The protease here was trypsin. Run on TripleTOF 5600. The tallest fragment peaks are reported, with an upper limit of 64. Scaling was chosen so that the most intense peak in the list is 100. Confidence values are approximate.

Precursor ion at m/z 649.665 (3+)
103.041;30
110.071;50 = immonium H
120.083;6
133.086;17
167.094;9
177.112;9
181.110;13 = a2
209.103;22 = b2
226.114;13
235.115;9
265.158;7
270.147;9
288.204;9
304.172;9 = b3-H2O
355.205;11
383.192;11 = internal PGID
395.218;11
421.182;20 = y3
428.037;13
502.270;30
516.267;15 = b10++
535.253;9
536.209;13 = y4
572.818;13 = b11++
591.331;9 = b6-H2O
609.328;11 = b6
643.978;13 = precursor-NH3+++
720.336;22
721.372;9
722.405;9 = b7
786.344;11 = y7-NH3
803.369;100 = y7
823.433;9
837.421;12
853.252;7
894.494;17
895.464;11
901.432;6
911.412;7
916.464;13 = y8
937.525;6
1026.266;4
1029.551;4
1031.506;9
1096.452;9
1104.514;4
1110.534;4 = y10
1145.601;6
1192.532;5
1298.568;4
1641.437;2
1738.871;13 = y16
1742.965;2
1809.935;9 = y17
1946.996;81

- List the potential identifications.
  HAISTVLDGHLPGIDC(+57.02)NK
How sure: 0.99
Next best: none in contention